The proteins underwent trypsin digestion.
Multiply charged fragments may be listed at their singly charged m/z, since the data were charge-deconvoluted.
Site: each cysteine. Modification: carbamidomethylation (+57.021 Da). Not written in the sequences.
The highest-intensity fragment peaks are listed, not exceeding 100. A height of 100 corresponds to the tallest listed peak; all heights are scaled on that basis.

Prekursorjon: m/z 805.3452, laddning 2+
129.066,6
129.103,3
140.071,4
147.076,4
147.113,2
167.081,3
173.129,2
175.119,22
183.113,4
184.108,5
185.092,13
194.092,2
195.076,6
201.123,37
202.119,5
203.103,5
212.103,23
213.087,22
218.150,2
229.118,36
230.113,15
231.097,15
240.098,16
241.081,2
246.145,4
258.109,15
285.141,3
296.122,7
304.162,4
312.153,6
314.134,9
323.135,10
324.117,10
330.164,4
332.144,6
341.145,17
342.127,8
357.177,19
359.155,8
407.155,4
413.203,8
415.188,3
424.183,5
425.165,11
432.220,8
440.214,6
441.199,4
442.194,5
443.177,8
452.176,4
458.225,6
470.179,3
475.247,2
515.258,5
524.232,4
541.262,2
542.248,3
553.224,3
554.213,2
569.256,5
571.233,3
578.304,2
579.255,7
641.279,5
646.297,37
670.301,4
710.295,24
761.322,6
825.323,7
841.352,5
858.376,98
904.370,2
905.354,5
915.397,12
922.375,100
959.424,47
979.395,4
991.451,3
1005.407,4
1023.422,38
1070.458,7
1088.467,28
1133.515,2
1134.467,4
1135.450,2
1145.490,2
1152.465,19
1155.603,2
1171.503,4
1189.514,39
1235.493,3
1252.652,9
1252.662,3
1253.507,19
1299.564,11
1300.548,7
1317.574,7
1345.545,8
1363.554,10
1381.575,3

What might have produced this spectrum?
VEQTETPDMM[+15.9949]QER, probability 95%

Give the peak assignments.
y7 922.375
y7-CH4SO 858.376
y8-CH4SO 959.424
y10-CH4SO 1189.514
y8 1023.422
a2 201.123
y5-CH4SO 646.297
b2 229.118
y9-CH4SO 1088.467
y5 710.295
y1 175.119
b3 357.177
y10 1253.507
y9 1152.465
int(EQT-H2O) 341.145
y11-H2O 1363.554
int(TPD) 314.134
y3 432.220
int(ETPD) 443.177
int(EQT) 359.155
y6 825.323
y11-CH4SO 1317.574
int(TPD-H2O) 296.122
y4 579.255
y6-CH4SO 761.322
b4-H2O 440.214
int(TET) 332.144
b4 458.225
y4-CH4SO 515.258
b5-H2O 569.256
y7-NH3 905.354
y2 304.162
y8-H2O 1005.407
b4-NH3 441.199
b6-H2O 670.301
y10-H2O 1235.493
y11 1381.575
y7-H2O 904.370